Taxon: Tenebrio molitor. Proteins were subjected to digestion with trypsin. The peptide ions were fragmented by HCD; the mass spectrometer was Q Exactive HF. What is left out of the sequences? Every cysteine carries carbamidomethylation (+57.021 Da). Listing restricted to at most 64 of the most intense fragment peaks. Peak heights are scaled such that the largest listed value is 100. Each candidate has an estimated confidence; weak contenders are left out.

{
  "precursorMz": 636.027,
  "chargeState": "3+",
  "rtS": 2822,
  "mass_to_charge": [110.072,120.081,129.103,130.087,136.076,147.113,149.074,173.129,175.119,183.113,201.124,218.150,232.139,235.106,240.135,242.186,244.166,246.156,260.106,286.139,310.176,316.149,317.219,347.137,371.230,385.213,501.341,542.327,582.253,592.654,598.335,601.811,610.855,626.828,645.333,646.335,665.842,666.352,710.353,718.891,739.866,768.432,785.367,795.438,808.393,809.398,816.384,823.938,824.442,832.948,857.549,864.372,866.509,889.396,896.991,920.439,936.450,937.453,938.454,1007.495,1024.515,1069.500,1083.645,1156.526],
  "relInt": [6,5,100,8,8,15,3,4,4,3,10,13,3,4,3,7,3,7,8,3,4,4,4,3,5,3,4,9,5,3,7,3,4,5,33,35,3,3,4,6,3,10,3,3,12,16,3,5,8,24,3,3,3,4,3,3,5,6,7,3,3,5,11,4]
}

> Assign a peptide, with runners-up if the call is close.
* LKEVSEHPEKIDALVAK [0.99]

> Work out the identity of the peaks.
H immonium at 110.072, y1-H2O at 129.103, y1-NH3 at 130.087, y1 at 147.113, y2-NH3 at 201.124, y2 at 218.150, b2 at 242.186, int EVS at 316.149, y3 at 317.219, b3 at 371.230, y5 at 501.341, y10 2+ at 542.327, y16 3+ at 598.335, y11 2+ at 610.855, y13 2+ at 718.891, y14 2+ at 768.432, b14 2+ at 795.438, y15-H2O 2+ at 823.938, y15-NH3 2+ at 824.442, y15 2+ at 832.948, y8 at 857.549, y16 2+ at 896.991, y10 at 1083.645